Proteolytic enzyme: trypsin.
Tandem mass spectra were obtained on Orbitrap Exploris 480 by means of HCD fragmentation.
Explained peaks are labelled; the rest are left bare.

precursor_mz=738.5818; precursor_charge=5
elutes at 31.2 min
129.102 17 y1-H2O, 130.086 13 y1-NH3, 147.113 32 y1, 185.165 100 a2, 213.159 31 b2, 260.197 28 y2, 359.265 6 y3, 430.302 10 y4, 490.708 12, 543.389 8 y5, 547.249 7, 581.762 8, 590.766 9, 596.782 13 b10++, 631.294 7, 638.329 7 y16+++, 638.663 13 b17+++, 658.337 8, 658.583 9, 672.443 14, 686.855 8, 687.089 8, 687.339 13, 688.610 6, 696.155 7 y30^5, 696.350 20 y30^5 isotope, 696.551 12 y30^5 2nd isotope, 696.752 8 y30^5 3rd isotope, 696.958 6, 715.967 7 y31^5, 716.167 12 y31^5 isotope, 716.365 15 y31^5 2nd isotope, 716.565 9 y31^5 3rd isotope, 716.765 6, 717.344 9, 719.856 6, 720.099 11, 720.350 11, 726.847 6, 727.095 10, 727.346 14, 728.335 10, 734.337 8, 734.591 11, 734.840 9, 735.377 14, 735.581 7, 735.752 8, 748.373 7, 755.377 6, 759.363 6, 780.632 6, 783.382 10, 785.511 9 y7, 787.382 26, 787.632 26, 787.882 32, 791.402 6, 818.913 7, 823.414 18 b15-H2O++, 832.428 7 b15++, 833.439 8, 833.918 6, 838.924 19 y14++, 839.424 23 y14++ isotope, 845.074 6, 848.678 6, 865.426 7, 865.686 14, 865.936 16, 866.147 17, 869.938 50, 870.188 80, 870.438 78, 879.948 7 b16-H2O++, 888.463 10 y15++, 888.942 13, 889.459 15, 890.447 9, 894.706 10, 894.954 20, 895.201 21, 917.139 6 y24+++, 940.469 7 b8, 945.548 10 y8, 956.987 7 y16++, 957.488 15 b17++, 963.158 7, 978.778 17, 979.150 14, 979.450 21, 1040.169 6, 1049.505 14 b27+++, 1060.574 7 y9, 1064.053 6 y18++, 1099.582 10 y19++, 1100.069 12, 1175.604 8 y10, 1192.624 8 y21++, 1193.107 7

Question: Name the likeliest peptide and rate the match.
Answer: IVSTQHHHHDLSVATLHVHINHDDC(cam)LEIAVLK
Assignment confidence: firm